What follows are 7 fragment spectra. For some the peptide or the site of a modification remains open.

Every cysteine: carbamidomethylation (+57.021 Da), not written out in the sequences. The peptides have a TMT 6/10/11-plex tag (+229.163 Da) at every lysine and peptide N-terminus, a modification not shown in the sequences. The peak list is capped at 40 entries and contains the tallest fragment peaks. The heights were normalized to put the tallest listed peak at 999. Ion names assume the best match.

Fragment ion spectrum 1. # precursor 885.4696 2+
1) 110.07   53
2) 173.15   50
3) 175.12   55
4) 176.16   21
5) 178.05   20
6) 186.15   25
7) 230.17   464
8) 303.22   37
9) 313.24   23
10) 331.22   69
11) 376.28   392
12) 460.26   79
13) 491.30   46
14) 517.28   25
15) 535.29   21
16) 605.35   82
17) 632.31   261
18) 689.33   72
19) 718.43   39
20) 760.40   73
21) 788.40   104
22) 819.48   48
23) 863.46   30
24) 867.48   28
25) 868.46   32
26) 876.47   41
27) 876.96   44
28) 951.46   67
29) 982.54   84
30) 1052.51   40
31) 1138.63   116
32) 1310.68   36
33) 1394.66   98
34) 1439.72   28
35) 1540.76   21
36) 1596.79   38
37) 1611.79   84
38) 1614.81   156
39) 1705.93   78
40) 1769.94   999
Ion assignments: y_1+ +K at 376.28, y_2+ +D at 491.30, y_3+ +N at 605.35, y_4+ +L at 718.43, y_5+ +T at 819.48, y_6+ +Y at 982.54, y_8+ +GV at 1138.63, y_10+ +GD at 1310.68, y_11+ +E at 1439.72, b_1+ +T at 331.22, b_2+ +E at 460.26, b_3+ +G at 517.28, b_4+ +D at 632.31, b_5+ +G at 689.33, b_6+ +V at 788.40, b_7+ +Y at 951.46, b_8+ +T at 1052.51, b_11+ +LND at 1394.66, a_1+ at 303.22, a_6+ at 760.40, parent-H2O++ at 876.47, parent-NH3++ at 876.96, parent+ at 1769.94, cleaved tag at 230.17
Interpretation: TEGDGVYTLNDK
Posterior probability: 99%
Elemental formula: C71[13C]8H126N16[15N]2O27; Error: -0.1 ppm; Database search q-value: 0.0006

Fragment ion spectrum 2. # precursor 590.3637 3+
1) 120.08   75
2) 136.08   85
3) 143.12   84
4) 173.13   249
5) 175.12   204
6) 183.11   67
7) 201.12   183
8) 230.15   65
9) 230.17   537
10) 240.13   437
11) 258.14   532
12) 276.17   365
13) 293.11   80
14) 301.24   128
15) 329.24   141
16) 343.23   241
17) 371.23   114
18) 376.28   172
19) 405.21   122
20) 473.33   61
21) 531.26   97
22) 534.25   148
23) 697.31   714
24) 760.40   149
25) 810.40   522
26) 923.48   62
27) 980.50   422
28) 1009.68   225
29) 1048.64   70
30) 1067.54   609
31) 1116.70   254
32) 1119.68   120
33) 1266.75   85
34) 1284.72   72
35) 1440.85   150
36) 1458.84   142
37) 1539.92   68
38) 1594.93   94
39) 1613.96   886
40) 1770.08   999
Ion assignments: y_1+ +K at 376.28, y_4+ +LYK at 1009.68, y_8+ at 1440.85, b_1+ +V at 329.24, b_5+ at 760.40, a_1+ at 301.24, immonium Y at 136.08, cleaved tag at 230.17
Interpretation: VTQSDLYKK
Posterior probability: 70%

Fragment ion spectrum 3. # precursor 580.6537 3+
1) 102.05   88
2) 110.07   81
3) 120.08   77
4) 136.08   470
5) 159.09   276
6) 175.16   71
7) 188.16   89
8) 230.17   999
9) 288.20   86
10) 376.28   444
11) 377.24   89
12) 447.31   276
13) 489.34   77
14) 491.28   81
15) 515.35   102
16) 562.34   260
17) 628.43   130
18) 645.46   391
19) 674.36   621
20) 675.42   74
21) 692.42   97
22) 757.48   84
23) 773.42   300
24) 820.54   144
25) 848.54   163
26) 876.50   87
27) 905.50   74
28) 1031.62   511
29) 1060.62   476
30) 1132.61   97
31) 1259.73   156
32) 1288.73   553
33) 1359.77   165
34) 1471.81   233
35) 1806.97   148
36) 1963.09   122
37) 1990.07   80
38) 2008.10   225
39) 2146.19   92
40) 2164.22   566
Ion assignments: y_1+ +K at 376.28, y_2+ +A at 447.31, y_3+ +D at 562.34, y_4+ +L at 675.42, b_4+ at 674.36, b_5+ +V at 773.42, immonium E at 102.05, immonium Y at 136.08, cleaved tag at 230.17
Interpretation: ESLDVYELDAK
Posterior probability: 99%
Elemental formula: C72[13C]8H128N14[15N]2O26; Error: -0.1 ppm; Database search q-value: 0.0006

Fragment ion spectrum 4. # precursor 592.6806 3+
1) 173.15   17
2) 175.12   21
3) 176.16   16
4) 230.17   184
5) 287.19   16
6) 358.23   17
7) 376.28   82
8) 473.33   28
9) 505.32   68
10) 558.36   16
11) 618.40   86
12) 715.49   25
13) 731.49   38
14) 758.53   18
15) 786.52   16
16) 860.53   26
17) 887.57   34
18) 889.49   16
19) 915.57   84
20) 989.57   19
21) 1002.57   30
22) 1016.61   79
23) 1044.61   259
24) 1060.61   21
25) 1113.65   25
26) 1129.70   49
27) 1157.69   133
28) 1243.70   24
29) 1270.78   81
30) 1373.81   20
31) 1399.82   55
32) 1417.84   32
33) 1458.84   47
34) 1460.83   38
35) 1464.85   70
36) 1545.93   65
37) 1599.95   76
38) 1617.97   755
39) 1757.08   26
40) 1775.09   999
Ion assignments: y_1+ +R at 175.12, b_1+ +G at 287.19, b_2+ +A at 358.23, b_9+ at 1373.81, cleaved tag at 230.17
Interpretation: GASKEILSEVER
Posterior probability: 75%
Next best: LRSELGGTDLEK (5%)
More than one peptide fits the precursor and some of the fragments.

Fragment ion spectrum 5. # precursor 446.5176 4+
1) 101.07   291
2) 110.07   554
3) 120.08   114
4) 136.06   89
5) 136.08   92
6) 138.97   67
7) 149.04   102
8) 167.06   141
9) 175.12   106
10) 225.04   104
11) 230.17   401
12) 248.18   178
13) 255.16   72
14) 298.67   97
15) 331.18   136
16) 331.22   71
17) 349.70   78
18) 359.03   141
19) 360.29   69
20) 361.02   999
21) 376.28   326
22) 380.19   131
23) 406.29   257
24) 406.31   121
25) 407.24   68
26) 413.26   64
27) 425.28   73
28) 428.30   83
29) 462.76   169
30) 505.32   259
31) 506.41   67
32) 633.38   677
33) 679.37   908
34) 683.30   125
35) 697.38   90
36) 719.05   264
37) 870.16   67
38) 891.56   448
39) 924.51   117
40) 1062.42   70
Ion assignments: y_1+ +K at 376.28, y_2+ +E at 505.32, y_4+ +GA at 633.38, b_3++ +HAA at 255.16, b_4++ +S at 298.67, b_5+ +T at 697.38, b_7+ +VQ at 924.51, b_7++ at 462.76, b_5-H2O+ at 679.37, immonium Q at 101.07, immonium H at 110.07, cleaved tag at 230.17
Interpretation: HAASTVQILGAEK
Posterior probability: 99%
Elemental formula: C73[13C]8H137N19[15N]2O23; Error: +0.4 ppm; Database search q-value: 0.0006

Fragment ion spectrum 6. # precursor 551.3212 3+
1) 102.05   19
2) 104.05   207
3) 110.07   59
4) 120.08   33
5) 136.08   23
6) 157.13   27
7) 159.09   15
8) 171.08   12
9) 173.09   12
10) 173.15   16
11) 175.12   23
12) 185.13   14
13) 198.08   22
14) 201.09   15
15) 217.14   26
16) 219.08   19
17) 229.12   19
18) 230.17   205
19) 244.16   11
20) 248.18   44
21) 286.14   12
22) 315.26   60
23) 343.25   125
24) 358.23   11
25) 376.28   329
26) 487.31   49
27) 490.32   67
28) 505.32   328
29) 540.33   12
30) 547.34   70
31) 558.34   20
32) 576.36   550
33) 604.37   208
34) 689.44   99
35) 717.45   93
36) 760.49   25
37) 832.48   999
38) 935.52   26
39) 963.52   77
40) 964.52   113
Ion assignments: y_1+ +K at 376.28, y_2+ +E at 505.32, y_3+ +A at 576.36, y_4+ +L at 689.44, b_1+ +I at 343.25, b_2+ +F at 490.32, b_3+ +G at 547.34, b_4+ +G at 604.37, b_5+ +L at 717.45, b_6+ +D at 832.48, b_7+ +M at 963.52, y_2-H2O+ at 487.31, y_2-H2O++ at 244.16, y_3-H2O+ at 558.34, a_1+ at 315.26, a_7+ at 935.52, int. LA-CO at 157.13, int. AE-CO at 173.09, int. LA at 185.13, int. AE at 201.09, int. LD at 229.12, int. GLD at 286.14, immonium E at 102.05, immonium M at 104.05, immonium F at 120.08, cleaved tag at 230.17
Interpretation: IFGGLDMLAEK
Posterior probability: 99%
Elemental formula: C70[13C]8H128N14[15N]2O20S; Error: -0.2 ppm; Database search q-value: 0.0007

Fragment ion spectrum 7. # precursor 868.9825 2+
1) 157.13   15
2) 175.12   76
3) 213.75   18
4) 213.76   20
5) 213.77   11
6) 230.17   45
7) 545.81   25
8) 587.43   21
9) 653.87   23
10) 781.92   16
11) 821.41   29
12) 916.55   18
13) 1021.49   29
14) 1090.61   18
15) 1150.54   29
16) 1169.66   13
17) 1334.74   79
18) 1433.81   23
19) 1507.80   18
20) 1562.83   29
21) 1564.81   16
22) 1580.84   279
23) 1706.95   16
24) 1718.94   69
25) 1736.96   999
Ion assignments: y_1+ +R at 175.12, y_7+ at 821.41, y_9+ +AE at 1021.49, y_10+ +E at 1150.54, b_1+ +K at 587.43, b_4+ +EAE at 916.55, b_6+ +SS at 1090.61, b_6++ at 545.81, b_8+ +PF at 1334.74, b_9+ +V at 1433.81, b_10+ +E at 1562.83, b_10++ at 781.92, b_7-H2O+ at 1169.66, parent+ at 1736.96, cleaved tag at 230.17
Interpretation: KEAESSPFVER
Posterior probability: 99%
Elemental formula: C71[13C]8H127N17[15N]2O24; Error: -0.3 ppm; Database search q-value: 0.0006

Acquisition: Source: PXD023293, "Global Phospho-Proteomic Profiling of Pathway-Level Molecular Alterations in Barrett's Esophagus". Sample species: Homo sapiens. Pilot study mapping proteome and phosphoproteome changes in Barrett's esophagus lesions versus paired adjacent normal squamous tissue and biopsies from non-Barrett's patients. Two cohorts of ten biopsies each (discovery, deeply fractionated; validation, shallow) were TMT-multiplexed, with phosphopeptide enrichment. enzyme=trypsin. Instrument | Q Exactive HF-X. Note that fragments of known charge are reported as if singly charged.